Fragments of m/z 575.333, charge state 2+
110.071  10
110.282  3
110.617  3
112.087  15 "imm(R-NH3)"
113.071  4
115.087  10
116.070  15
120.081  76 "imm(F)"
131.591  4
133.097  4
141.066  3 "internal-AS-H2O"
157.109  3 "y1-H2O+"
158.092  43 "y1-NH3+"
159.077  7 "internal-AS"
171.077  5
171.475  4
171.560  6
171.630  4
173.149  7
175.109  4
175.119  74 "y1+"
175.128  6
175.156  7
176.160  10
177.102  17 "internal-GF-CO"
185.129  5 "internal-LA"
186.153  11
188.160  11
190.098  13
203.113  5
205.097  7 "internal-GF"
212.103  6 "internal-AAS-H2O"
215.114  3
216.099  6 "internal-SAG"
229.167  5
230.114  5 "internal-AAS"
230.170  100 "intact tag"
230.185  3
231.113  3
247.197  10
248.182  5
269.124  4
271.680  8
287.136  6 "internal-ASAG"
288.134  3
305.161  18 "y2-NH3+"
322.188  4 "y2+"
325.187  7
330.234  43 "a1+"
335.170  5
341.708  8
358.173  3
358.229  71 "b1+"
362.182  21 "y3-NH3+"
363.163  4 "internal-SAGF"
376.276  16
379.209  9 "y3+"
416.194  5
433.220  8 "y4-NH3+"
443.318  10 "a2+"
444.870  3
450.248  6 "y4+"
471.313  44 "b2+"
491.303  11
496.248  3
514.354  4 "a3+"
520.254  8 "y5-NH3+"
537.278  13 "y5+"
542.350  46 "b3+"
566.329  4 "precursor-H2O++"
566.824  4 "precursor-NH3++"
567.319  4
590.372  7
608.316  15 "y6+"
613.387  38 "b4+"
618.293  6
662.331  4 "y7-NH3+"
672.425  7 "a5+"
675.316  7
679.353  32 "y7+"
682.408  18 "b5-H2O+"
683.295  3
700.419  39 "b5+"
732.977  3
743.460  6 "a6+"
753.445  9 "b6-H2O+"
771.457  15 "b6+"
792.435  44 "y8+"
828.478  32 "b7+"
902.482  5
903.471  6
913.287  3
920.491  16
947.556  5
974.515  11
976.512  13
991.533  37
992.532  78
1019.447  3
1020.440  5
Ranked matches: {"(+229.16)-QLAASAGFR": "99%"}
Calculated mass: 1148.6505 Da
Explained intensity: 67%
Backbone bonds with an ion: 8 of 8
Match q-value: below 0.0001
Source protein: eEF1A lysine and N-terminal methyltransferase (METTL13, Q8N6R0)
Residues: 323-331
Taxon: Homo sapiens
Stretches of unproven order: none
Probable co-eluting peptide: (+229.16)-SEGDGTQDIVDK(+229.16), 3+, precursor 574.64. Ions: 376.276 (y1+); 491.303 (y2+); 590.372 (y3+); 618.293 (b4+); 675.316 (b5+); 1019.447 (b8+)

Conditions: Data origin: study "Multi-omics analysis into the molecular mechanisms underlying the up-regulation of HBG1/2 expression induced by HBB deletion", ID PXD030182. The sample was prepared from Homo sapiens. Experimental condition: strain: HUDEP2; material: cells; mixed conditions: wild type and HBB knockout. Digestion enzyme: trypsin. Setup: LTQ Orbitrap, HCD.